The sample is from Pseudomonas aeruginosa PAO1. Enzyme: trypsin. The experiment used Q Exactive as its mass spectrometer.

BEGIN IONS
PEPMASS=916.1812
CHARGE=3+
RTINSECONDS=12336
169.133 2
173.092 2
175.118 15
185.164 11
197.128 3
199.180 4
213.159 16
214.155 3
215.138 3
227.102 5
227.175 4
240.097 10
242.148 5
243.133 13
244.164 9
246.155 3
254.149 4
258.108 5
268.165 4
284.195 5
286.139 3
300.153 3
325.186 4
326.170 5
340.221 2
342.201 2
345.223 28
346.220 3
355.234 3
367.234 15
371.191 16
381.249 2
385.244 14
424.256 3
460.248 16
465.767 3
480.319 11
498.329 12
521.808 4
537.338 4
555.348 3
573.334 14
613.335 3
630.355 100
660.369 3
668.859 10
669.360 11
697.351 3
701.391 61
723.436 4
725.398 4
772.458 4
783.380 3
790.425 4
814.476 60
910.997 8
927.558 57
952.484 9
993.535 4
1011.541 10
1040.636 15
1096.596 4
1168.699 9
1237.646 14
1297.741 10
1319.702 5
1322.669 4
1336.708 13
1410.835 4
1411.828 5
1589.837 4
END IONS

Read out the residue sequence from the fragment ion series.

The precursor at m/z 916.1812 with charge 3+ has a neutral mass of 2745.522 Da.

y-ion ladder, read starting at the C-terminus, from H2O plus a proton (19.018):
y1 175.118: +156.100 = R
y2 246.155: +71.037 = A
y3 345.223: +99.068 = V
y4 460.248: +115.025 = D
y5 573.334: +113.086 = L/I
y6 630.355: +57.021 = G
y7 701.391: +71.036 = A
y8 814.476: +113.085 = L/I
y9 927.558: +113.082 = L/I
y10 1040.636: +113.078 = L/I
y11 1168.699: +128.063 = Q
y12 1297.741: +129.042 = E
y13 1410.835: +113.094 = L/I
Last y ion to whole peptide (MH+): 1335.69 = a gap, left open

b series, read from the N-terminus, beginning at a proton (1.007):
b2 213.159: +212.152 = possibly L/I + V (order not shown)
b3 284.195: +71.036 = A
b4 385.244: +101.049 = T
b5 498.329: +113.085 = L/I
b6 555.348: +57.019 = G
b8 723.436: +168.088 = possibly A + P (order not shown)
b? 1011.541: +288.105 = possibly C(+57.02) + Q (order not shown)
b? 1237.646: +226.105 = possibly E + P (order not shown)
b? 1336.708: +99.062 = V

Result: [212.152]ATLG[168.088][288.105][226.105]VLEQLLLAGLDVAR, incomplete where a mass is shown. I and L are not distinguished.

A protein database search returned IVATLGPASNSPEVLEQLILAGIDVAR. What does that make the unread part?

212.152 Da is IV, whose residues add up to 212.152.
168.088 Da is PA, whose residues add up to 168.090.
288.105 Da is SNS, whose residues add up to 288.107.
226.105 Da is PE, whose residues add up to 226.095.
The peptide's calculated mass is 2745.528 Da.

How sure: confident, 99%
Ion assignments: {"internal AT": 173.092, "y1": 175.118, "a2": 185.164, "internal TL-H2O": 197.128, "internal LI-CO": 199.180, "b2": 213.159, "internal QL-CO": 214.155, "internal TL": 215.138, "internal PE": 227.102, "internal LI": 227.175, "internal EQ-H2O": 240.097, "internal QL": 242.148, "internal LE": 243.133, "y2": 246.155, "internal EQ": 258.108, "internal LGP": 268.165, "b3": 284.195, "internal GID": 286.139, "internal PEV": 326.170, "internal EVL": 342.201, "y3": 345.223, "internal QLI": 355.234, "b4-H2O": 367.234, "internal LEQ": 371.191, "b4": 385.244, "y4": 460.248, "b5-H2O": 480.319, "b5": 498.329, "b6-H2O": 537.338, "b6": 555.348, "y5": 573.334, "y6": 630.355, "y7": 701.391, "b8": 723.436, "y8": 814.476, "y9": 927.558, "b11-H2O": 993.535, "b11": 1011.541, "y10": 1040.636, "y21²⁺": 1096.596, "y11": 1168.699, "b13": 1237.646, "y12": 1297.741, "b14": 1336.708, "y13": 1410.835, "y13 M+1": 1411.828}